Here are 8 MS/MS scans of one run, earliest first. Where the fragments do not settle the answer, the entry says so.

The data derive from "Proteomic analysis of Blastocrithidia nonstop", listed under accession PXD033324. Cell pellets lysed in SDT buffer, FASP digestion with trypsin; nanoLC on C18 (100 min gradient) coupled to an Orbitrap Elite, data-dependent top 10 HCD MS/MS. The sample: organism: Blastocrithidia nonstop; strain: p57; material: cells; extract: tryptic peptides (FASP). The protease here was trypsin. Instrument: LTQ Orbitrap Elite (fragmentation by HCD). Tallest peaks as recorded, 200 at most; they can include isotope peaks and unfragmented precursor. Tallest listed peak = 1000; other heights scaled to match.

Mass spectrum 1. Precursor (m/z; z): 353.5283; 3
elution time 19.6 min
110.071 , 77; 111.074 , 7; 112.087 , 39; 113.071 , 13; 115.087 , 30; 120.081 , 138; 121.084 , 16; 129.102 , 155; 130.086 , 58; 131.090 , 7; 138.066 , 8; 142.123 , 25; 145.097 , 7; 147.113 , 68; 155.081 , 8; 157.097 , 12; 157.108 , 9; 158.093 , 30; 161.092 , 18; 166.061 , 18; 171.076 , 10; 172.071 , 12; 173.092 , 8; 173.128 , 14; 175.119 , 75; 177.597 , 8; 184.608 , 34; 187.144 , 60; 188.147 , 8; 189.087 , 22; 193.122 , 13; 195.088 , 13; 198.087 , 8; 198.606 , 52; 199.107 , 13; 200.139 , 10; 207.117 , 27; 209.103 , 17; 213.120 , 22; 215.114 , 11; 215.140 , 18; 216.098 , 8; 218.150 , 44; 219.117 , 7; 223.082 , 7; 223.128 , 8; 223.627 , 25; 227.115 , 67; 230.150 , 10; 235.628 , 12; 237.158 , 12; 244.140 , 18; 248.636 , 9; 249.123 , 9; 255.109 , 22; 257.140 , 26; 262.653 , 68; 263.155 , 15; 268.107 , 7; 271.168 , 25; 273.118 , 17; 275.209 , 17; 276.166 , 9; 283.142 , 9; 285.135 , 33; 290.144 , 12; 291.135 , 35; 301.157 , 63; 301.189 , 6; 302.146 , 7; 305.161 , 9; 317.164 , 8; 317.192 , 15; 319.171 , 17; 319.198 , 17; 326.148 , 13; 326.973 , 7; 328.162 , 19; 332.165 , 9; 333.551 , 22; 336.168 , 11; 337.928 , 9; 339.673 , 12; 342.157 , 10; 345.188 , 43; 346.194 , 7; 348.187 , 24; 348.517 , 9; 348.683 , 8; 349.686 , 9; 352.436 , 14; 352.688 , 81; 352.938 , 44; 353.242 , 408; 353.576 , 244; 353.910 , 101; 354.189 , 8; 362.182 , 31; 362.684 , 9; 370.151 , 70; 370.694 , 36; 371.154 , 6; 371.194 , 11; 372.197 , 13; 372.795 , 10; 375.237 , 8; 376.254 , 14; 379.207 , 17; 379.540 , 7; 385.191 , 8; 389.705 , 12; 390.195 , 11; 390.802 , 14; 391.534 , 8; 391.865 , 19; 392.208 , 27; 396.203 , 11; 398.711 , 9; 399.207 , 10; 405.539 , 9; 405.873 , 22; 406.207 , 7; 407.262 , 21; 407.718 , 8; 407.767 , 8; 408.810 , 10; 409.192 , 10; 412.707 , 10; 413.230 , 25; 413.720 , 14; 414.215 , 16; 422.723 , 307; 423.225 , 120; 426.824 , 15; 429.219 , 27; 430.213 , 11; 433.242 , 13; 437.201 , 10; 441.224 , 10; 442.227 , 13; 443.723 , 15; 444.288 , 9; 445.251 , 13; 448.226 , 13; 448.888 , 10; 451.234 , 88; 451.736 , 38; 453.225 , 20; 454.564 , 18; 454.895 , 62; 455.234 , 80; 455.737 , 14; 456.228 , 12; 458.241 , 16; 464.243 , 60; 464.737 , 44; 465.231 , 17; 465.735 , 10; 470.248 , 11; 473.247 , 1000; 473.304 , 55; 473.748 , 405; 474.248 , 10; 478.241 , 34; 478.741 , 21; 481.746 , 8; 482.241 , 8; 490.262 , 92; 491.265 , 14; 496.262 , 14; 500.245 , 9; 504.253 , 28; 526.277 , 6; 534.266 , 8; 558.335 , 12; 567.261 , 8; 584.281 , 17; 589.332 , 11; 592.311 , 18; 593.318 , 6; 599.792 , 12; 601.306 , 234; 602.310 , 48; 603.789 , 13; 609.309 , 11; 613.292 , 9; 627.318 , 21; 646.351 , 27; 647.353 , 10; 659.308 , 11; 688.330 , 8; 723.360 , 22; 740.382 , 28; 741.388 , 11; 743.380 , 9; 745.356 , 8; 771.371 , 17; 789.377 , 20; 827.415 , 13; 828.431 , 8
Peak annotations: 147.11: y1 +K; 218.15: y2 +A; 319.20: y3 +T; 433.24: y4 +N; 490.26: y5 +G; 589.33: y6 +V; 646.35: y7 +G; 392.21: y8^2 +H; 276.17: b2 +KF; 413.23: b3 +H; 207.12: b3^2; 470.25: b4 +G; 235.63: b4^2; 740.38: b7 +VGN; 370.69: b7^2; 129.10: y1-H2O; 130.09: y1-NH3; 200.14: y2-H2O; 301.19: y3-H2O; 396.20: b3-NH3; 198.61: b3-NH3^2; 453.23: b4-NH3; 227.12: b4-NH3^2; 609.31: b6-NH3; 305.16: b6-NH3^2; 723.36: b7-NH3; 362.18: b7-NH3^2; 412.71: b8-NH3^2; 448.23: b9-NH3^2; 110.07: imm H; 120.08: imm F; 111.07: imm H iso1; 121.08: imm F iso1; 131.09: y1-NH3 iso1; 199.11: b3-NH3^2 iso1; 362.68: b7-NH3^2 iso1; 371.19: b7^2 iso1; 491.27: y5 iso1; 647.35: y7 iso1; 741.39: b7 iso1
Putative IDs:
1. KFHGVGNTAK (confidence 95%)
Elemental formula: C47H75N15O13 | Observed mass: 1057.563 Da | Order not shown by the fragments: K1-F2

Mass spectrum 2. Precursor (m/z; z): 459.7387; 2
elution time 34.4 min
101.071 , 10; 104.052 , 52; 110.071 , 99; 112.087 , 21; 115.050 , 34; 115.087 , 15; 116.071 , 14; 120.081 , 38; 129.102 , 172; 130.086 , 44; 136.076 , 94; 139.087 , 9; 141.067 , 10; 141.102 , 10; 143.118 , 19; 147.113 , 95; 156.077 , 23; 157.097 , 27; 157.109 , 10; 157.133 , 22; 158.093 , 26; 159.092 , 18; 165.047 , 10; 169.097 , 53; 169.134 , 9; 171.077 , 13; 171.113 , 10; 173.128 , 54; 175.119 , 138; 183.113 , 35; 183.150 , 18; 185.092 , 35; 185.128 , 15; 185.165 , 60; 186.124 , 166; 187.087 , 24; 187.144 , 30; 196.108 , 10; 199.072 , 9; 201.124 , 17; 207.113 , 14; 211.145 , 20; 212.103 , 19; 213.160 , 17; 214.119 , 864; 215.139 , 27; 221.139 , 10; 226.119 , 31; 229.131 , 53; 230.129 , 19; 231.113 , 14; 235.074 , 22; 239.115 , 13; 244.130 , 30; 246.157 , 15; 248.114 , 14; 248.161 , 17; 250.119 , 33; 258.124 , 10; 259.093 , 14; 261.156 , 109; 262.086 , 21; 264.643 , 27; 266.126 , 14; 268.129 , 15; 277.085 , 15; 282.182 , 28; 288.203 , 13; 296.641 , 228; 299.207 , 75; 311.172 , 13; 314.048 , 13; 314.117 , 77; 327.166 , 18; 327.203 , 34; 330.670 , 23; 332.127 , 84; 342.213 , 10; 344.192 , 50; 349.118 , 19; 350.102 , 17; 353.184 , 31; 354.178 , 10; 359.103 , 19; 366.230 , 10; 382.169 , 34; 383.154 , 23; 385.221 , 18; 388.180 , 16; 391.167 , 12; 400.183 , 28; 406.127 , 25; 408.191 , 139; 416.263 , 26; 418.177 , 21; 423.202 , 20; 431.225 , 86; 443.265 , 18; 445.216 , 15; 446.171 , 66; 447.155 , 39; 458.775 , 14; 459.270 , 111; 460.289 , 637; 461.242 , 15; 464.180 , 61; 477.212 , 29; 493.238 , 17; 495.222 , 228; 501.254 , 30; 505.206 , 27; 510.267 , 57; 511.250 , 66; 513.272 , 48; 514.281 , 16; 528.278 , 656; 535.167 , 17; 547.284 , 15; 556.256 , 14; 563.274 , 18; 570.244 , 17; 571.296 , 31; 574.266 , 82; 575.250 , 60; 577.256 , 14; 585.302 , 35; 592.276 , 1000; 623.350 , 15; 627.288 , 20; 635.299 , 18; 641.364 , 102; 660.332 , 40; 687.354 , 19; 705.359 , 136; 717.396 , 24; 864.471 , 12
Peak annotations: 147.11: y1 +K; 261.16: y2 +N; 408.19: y3 +M[+15.9949]; 495.22: y4 +S; 248.11: y4^2; 592.28: y5 +P; 296.64: y5^2; 705.36: y6 +L; 353.18: y6^2; 431.23: y8^2 +GV; 115.05: b2 +GG; 214.12: b3 +V; 327.20: b4 +L; 129.10: y1-H2O; 130.09: y1-NH3; 244.13: y2-NH3; 344.19: y3-CH4SO; 391.17: y3-NH3; 477.21: y4-H2O; 528.28: y5-CH4SO; 574.27: y5-H2O; 575.25: y5-NH3; 264.64: y5-CH4SO^2; 641.36: y6-CH4SO; 687.35: y6-H2O; 196.11: b3-H2O; 186.12: a3; 299.21: a4; 157.10: int GV; 183.15: int LP-CO; 185.09: int PS; 185.17: int VL-CO; 211.15: int LP; 213.16: int VL; 235.07: int SM[+15.9949]; 262.09: int M[+15.9949]N; 314.12: int PSM[+15.9949]-H2O; 332.13: int PSM[+15.9949]; 349.12: int SM[+15.9949]N; 446.17: int PSM[+15.9949]N; 104.05: imm M
Putative IDs:
1. GGVLPSM[+15.9949]NK (confidence 99%)
Elemental formula: C38H67N11O13S | Observed mass: 917.463 Da | Order not shown by the fragments: none

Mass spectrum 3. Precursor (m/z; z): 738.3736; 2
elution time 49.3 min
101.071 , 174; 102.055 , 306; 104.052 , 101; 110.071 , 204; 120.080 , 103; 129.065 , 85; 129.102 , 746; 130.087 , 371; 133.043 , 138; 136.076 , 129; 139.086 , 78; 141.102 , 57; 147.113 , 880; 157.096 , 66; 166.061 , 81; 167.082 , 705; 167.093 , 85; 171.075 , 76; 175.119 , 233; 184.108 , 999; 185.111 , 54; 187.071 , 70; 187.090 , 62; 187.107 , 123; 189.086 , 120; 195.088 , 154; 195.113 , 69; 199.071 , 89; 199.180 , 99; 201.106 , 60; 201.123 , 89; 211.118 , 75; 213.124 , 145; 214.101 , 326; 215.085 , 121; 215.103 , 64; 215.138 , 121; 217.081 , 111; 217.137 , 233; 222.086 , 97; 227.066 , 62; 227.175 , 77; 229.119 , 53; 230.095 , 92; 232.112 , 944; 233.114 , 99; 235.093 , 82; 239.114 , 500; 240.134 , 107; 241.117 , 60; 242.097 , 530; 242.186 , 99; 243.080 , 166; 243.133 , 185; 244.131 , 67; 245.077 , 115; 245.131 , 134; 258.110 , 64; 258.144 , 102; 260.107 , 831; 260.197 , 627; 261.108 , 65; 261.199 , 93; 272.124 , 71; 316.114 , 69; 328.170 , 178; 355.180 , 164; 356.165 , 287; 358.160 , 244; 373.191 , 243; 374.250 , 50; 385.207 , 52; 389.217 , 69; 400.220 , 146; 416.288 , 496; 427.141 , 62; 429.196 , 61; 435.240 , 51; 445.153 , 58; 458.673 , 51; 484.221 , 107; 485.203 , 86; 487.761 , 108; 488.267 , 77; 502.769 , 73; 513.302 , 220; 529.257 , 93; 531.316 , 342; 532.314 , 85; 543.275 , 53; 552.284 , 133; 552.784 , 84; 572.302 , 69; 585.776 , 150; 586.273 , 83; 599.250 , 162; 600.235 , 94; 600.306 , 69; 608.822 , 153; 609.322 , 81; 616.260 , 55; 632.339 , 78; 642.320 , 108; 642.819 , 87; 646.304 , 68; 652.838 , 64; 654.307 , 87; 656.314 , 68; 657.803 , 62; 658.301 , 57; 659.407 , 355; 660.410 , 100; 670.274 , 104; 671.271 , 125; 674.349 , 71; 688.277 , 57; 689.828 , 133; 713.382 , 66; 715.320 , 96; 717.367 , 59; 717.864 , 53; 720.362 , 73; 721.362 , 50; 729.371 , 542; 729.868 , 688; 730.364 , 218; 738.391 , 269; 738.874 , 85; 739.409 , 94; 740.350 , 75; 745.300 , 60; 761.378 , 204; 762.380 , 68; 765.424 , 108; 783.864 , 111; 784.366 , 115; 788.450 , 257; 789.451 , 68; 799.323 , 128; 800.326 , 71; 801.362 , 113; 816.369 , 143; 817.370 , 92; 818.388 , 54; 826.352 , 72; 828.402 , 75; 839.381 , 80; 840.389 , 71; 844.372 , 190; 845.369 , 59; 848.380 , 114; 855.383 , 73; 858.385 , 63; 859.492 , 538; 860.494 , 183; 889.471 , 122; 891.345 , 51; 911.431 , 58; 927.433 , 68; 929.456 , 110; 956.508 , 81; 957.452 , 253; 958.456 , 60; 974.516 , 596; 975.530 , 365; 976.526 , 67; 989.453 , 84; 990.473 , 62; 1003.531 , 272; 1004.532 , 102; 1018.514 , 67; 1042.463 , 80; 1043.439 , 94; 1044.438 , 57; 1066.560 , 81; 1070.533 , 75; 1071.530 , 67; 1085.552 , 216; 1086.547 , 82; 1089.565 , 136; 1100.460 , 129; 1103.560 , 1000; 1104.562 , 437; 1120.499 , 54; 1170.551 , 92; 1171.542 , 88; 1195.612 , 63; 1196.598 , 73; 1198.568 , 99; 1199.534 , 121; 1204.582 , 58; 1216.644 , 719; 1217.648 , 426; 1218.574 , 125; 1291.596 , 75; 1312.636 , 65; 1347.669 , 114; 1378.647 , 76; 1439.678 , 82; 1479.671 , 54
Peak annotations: nothing assigned
Putative IDs: unassigned
Observed mass: 1474.733 Da

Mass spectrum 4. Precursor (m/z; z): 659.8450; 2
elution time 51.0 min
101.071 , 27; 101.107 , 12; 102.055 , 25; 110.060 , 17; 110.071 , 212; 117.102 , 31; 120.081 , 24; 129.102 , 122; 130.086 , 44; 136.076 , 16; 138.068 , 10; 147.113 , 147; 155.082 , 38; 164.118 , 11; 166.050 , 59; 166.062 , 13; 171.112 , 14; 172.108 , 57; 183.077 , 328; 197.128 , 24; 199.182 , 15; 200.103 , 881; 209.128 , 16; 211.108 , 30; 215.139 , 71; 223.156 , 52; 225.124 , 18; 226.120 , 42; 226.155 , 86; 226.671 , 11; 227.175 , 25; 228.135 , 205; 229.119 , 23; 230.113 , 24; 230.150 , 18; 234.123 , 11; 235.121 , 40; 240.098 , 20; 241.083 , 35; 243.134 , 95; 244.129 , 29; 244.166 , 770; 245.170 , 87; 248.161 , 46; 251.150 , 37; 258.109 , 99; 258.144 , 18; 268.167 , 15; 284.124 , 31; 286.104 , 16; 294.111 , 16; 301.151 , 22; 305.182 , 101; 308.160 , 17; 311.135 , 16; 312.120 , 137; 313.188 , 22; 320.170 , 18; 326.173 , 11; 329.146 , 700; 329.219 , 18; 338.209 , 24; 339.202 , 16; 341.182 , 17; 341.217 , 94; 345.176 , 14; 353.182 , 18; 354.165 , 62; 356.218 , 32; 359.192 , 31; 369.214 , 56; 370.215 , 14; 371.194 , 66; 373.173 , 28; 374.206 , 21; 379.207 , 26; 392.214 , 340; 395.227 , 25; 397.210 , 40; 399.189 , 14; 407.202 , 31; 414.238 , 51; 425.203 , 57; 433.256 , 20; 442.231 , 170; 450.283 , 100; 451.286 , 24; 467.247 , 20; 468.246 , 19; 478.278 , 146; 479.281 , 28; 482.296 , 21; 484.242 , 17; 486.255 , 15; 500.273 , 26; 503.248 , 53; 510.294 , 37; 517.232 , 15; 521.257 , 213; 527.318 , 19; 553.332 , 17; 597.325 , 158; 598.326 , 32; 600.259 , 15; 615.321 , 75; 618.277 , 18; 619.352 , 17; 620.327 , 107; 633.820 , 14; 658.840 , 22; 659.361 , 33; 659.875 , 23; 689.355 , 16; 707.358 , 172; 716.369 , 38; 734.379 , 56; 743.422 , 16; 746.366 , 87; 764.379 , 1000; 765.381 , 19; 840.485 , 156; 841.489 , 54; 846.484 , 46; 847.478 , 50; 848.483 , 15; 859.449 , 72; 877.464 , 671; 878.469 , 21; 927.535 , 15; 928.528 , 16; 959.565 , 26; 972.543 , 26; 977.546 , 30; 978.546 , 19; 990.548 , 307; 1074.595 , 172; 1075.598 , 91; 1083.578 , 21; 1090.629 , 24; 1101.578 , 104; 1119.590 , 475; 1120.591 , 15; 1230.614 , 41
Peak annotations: 147.11: y1 +K; 248.16: y2 +T; 305.18: y3 +G; 764.38: y8; 877.46: y9 +L; 990.55: y10 +L; 1119.59: y11 +E; 200.10: b2 +AQ; 329.15: b3 +E; 442.23: b4 +L; 129.10: y1-H2O; 130.09: y1-NH3; 230.15: y2-H2O; 345.18: y4-NH3; 746.37: y8-H2O; 859.45: y9-H2O; 972.54: y10-H2O; 1101.58: y11-H2O; 1230.61: y12-NH3; 615.32: y12-H2O^2; 183.08: b2-NH3; 311.14: b3-H2O; 312.12: b3-NH3; 425.20: b4-NH3; 172.11: a2; 301.15: a3; 414.24: a4; 199.18: int LL-CO; 211.11: int VE-H2O; 215.14: int EL-CO; 225.12: int EL-H2O; 227.18: int LL; 229.12: int VE; 230.11: int QE-CO; 240.10: int QE-H2O; 243.13: int EL; 258.11: int QE; 338.21: int ELL-H2O; 353.18: int QEL-H2O; 356.22: int ELL; 371.19: int QEL; 373.17: int SVEG; 101.07: imm Q; 101.11: imm K; 102.06: imm E; 765.38: y8 iso1; 878.47: y9 iso1; 1120.59: y11 iso1
Putative IDs:
1. AQELLSSVEGGTK (confidence 99%)
Elemental formula: C55H95N15O22 | Observed mass: 1317.675 Da | Order not shown by the fragments: A1-Q2, S6-G10

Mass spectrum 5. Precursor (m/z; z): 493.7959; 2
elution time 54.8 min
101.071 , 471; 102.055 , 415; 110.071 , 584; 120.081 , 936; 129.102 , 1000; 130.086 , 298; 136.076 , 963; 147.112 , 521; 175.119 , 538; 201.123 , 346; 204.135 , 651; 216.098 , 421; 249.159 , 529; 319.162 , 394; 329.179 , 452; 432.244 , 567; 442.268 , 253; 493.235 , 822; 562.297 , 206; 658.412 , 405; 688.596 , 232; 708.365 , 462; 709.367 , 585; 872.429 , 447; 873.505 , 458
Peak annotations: 147.11: y1 +K; 204.14: y2 +G; 319.16: y3 +D; 432.24: y4 +L; 658.41: y6 +LI; 873.51: y8 +SQ; 201.12: b2 +IS; 329.18: b3 +Q; 442.27: b4 +L; 129.10: y1-H2O; 130.09: y1-NH3; 101.07: imm Q
Putative IDs:
1. ISQLILDGK (confidence 99%)
Elemental formula: C44H79N11O14 | Observed mass: 985.577 Da | Order not shown by the fragments: none

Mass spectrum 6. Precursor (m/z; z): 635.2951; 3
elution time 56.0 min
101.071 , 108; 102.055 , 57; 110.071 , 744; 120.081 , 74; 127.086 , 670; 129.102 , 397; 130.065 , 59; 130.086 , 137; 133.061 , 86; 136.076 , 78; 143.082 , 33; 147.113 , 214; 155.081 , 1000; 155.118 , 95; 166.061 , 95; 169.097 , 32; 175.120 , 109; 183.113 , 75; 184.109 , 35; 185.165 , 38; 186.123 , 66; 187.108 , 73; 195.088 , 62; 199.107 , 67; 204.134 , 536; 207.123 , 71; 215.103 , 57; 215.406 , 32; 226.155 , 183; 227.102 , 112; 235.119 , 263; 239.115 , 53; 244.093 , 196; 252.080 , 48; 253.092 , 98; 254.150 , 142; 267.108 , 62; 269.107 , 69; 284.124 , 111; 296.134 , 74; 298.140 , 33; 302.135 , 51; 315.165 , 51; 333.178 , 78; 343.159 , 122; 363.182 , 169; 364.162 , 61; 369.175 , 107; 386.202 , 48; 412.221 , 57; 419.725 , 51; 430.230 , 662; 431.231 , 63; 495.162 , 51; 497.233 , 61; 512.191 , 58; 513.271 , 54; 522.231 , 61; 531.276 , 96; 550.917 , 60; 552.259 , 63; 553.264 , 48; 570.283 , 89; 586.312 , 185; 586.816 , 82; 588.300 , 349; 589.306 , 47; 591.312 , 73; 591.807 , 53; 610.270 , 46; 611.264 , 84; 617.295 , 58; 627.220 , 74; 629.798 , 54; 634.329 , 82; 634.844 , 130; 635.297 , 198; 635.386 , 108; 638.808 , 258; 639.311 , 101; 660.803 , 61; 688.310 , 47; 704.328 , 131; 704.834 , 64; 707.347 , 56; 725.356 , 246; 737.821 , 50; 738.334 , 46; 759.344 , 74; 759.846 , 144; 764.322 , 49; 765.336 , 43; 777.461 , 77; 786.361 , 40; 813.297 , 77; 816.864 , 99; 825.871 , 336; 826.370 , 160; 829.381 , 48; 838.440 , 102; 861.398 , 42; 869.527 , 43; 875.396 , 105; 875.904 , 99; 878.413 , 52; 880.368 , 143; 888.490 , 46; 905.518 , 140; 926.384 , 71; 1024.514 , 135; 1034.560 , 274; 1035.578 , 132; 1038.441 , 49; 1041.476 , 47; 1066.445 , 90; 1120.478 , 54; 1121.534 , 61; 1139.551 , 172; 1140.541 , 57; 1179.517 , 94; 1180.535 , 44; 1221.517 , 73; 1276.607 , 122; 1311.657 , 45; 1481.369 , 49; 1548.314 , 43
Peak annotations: nothing assigned
Putative IDs: unassigned
Observed mass: 1902.863 Da

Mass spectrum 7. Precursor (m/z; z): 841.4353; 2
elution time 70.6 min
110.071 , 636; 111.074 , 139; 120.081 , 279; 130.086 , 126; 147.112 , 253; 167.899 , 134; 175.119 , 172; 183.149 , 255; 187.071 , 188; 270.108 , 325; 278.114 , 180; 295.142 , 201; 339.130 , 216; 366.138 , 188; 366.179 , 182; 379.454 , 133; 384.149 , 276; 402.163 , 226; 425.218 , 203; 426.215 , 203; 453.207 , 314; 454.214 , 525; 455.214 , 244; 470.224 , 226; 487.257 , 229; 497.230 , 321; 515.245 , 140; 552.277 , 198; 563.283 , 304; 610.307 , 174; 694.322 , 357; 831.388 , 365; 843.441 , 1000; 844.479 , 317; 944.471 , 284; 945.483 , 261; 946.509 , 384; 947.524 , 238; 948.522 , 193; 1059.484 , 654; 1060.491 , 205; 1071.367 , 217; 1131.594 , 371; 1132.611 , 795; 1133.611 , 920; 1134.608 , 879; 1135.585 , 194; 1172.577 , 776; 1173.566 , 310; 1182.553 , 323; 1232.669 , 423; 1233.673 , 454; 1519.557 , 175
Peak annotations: nothing assigned
Putative IDs: unassigned
Observed mass: 1680.856 Da

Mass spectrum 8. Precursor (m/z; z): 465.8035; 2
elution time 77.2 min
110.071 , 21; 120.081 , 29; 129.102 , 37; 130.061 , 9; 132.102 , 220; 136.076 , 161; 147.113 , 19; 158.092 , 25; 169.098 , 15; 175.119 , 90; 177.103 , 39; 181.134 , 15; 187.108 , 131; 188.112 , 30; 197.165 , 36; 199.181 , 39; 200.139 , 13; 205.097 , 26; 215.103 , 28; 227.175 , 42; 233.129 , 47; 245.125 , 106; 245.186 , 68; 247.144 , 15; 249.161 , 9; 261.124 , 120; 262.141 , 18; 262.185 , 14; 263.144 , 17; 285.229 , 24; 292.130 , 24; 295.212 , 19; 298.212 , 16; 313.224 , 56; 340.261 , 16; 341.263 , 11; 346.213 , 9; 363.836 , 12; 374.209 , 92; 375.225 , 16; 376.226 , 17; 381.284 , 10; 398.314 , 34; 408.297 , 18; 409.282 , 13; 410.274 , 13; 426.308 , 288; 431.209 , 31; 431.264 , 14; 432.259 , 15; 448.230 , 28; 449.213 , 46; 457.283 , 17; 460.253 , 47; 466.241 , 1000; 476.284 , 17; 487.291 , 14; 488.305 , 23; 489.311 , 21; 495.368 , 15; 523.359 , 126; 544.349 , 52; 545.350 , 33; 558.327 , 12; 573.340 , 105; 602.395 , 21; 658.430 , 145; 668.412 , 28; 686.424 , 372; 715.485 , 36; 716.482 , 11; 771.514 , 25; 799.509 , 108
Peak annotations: 132.10: y1 +L; 245.19: y2 +I; 200.14: b2 +KA; 313.22: b3 +I; 426.31: b4 +I; 523.36: b5 +P; 262.19: b5^2; 686.42: b6 +Y; 799.51: b7 +I; 227.18: y2-H2O; 487.29: y4-H2O; 295.21: b3-H2O; 408.30: b4-H2O; 409.28: b4-NH3; 668.41: b6-H2O; 285.23: a3; 398.31: a4; 495.37: a5; 658.43: a6; 771.51: a7; 233.13: int PY-CO; 261.12: int PY; 298.21: int AII; 374.21: int IPY; 136.08: imm Y
Putative IDs:
1. KAIIPYIL (confidence 95%)
Elemental formula: C47H79N9O10 | Observed mass: 929.592 Da | Order not shown by the fragments: K1-A2